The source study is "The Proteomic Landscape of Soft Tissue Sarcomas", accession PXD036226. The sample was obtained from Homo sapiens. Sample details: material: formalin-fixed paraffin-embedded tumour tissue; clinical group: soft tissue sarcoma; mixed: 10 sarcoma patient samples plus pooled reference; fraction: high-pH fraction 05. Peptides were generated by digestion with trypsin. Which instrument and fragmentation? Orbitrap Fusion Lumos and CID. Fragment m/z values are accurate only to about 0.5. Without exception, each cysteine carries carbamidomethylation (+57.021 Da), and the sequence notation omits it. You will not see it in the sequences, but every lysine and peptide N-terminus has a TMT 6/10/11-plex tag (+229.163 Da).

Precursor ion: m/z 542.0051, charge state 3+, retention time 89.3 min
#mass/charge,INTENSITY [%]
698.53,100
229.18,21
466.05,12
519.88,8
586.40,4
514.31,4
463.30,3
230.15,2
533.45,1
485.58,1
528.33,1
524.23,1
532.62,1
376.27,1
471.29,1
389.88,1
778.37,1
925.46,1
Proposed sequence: QSGLYFIKPL (0.90)
Mods: only the fixed ones
Formula: C73[13C]8H128N14[15N]2O18
Precursor mass error: +8.2 ppm
Backbone bonds with an ion: 4 of 9
Specificity: one end was not made by the enzyme
Peak identities: y2 229.18, b6++ 463.30, b7++ 519.88, y3 586.40, b8++ 698.53, b5 778.37, b6 925.46